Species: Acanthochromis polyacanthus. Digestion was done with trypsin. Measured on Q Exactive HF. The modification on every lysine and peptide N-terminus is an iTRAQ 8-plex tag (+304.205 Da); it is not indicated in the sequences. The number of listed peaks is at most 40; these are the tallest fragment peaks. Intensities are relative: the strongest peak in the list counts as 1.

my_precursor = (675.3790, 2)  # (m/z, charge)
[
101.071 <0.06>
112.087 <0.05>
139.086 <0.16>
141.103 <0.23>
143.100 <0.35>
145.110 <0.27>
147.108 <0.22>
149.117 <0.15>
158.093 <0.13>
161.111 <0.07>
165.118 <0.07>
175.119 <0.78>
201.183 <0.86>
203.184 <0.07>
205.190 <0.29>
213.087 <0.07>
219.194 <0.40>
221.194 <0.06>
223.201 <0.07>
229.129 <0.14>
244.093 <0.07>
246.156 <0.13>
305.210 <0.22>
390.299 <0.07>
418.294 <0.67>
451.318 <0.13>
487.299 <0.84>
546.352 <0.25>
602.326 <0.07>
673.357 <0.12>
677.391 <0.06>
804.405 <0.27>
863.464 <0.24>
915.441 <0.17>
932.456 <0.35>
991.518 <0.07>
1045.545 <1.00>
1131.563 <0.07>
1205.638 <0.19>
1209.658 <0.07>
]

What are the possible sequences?
- LQMADQIAR [99%]

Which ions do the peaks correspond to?
y1 at 175.119 | y2 at 246.156 | y4 at 487.299 | y5 at 602.326 | y6 at 673.357 | y7 at 804.405 | y8 at 932.456 | b1 at 418.294 | b2 at 546.352 | b3 at 677.391 | b5 at 863.464 | b6 at 991.518 | y1-NH3 at 158.093 | y2-NH3 at 229.129 | y8-NH3 at 915.441 | a1 at 390.299 | int DQ at 244.093 | imm. Q at 101.071 | imm. R-NH3 at 112.087

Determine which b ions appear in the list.
b1, b2, b3, b5 and b6.